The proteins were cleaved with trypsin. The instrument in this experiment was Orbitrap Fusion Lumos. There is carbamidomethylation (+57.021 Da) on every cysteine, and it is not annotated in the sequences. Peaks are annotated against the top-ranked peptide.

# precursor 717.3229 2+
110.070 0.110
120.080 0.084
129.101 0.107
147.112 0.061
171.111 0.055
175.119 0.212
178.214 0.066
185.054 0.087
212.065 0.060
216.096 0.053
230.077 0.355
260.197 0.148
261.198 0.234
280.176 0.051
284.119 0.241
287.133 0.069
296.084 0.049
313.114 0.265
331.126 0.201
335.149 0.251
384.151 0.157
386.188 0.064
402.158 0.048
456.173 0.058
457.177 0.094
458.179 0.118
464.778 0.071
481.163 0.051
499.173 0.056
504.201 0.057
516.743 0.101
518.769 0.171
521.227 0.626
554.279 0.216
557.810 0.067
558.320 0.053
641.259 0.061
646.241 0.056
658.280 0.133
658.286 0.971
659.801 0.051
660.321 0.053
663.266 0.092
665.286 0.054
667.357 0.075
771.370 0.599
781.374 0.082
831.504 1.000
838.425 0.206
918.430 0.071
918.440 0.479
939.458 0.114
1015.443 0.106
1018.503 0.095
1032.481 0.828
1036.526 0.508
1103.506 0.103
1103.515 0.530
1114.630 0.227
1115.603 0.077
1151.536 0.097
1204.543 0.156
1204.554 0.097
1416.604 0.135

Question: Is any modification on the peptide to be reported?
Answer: The answer is no.

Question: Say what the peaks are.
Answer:
mz,ion
658.286,y4
1032.481,y7
521.227,y3
771.370,y5
1103.515,y8
918.440,y6
230.077,b2
313.114,b3-H2O
335.149,y2
175.119,y1
331.126,b3
384.151,b4-H2O
110.070,imm. H
1015.443,y7-NH3
516.743,y7^2
1204.554,y9
663.266,b6
120.080,imm. F
287.133,int NTA
386.188,y5^2
641.259,y4-NH3
212.065,b2-H2O
504.201,y3-NH3
646.241,b6-NH3
499.173,b5-NH3
216.096,int NT
659.801,y10^2
402.158,b4

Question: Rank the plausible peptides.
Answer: DNTANFLHWCR
How sure: confident, 99%

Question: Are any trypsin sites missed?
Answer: Count: 0.

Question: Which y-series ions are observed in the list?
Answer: y1, y2, y3, y4, y5, y6, y7, y8, y9 and y10.

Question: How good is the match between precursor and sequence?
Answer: With a calculated m/z of 717.3226, the error comes to +0.4 ppm.

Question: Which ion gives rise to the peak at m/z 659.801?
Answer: The signal at m/z 659.801 is annotated y10^2: the last 10 residues (NTANFLHWCR), charge 2+.